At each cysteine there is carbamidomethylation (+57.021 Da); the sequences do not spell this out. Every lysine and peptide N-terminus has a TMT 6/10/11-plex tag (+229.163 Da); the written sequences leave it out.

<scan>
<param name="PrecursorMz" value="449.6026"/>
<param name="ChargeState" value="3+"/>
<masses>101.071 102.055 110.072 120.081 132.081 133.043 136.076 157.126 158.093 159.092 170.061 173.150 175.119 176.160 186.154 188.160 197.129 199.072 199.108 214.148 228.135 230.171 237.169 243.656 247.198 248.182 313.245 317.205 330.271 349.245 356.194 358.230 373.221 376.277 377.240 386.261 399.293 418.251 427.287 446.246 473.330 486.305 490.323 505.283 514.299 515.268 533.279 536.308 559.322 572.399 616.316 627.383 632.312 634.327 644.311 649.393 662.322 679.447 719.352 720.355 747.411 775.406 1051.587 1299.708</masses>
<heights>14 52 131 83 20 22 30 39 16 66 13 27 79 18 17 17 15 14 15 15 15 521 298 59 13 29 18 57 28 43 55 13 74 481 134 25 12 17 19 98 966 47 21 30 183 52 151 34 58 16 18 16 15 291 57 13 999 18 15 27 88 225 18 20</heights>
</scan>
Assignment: SESEIVPK [firm]
Modified residues: only the fixed ones | Molecular formula: C54[13C]8H105N11[15N]2O19 | Calculated mass: 1345.7859 Da | Precursor mass error: +0.1 ppm | Bonds covered: 7 of 7 | Precursor neutral mass: 1345.786 Da
Matched peaks: imm E = 102.055, int VP = 197.129, whole tag = 230.171, y2^2 = 237.169, b1 = 317.205, y1 = 376.277, a2 = 418.251, b2 = 446.246, y2 = 473.330, a3 = 505.283, b3-18 = 515.268, b3 = 533.279, y3 = 572.399, a4 = 634.327, b4-18 = 644.311, b4 = 662.322, a5 = 747.411, b5 = 775.406

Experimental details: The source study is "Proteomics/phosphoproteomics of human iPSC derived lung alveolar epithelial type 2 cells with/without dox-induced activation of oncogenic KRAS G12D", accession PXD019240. The biological source of the sample is Homo sapiens. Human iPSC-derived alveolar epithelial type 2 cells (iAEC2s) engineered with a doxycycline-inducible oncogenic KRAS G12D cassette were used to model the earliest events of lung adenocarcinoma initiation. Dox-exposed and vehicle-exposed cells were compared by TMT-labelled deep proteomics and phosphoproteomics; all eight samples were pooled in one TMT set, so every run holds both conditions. Sample conditions: strain: iPSC line with NKX2-1 GFP and SFTPC tdTomato reporters; material: iPSC-derived alveolar epithelial type 2 cells; genotype: doxycycline-inducible KRAS G12D in AAVS1; extract: whole proteome; tmt mix: doxycycline vs vehicle. The digestion used trypsin. Tandem mass spectra were obtained on Q Exactive HF-X. Fragment m/z values are singly charged equivalents where a charge could be assigned, and as recorded otherwise.